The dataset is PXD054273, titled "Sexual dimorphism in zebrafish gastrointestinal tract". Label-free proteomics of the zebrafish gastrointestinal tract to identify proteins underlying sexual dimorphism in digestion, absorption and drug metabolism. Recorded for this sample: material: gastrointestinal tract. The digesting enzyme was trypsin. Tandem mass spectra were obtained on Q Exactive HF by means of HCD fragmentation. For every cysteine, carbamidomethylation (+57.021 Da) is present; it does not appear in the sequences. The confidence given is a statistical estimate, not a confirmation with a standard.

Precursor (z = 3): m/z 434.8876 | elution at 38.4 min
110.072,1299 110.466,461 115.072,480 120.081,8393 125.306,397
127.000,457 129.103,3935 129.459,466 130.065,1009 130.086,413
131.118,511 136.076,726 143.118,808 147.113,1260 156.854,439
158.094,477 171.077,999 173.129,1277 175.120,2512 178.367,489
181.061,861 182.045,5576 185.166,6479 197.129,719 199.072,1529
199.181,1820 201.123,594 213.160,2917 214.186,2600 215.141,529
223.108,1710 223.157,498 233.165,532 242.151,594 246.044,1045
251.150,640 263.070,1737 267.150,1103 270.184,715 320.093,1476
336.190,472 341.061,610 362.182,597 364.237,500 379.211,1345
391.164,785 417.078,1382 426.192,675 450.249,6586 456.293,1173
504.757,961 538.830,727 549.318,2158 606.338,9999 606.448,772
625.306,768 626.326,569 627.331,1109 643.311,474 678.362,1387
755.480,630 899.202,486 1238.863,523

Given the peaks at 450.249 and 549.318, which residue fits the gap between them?
The residue matching the gap of 99.069 is valine (V), residue mass 99.068.

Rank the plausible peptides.
FFSDKEVFQR [confident]

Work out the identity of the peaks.
120.081 is Imm-F, 450.249 is y_3, 175.120 is y_1, 549.318 is y_4, 678.362 is y_5, 267.150 is a_2, 504.757 is y_8²⁺, 625.306 is b_5, 158.094 is y_1-NH3

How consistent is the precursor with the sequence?
Theoretical m/z 434.8874; mass error +0.4 ppm.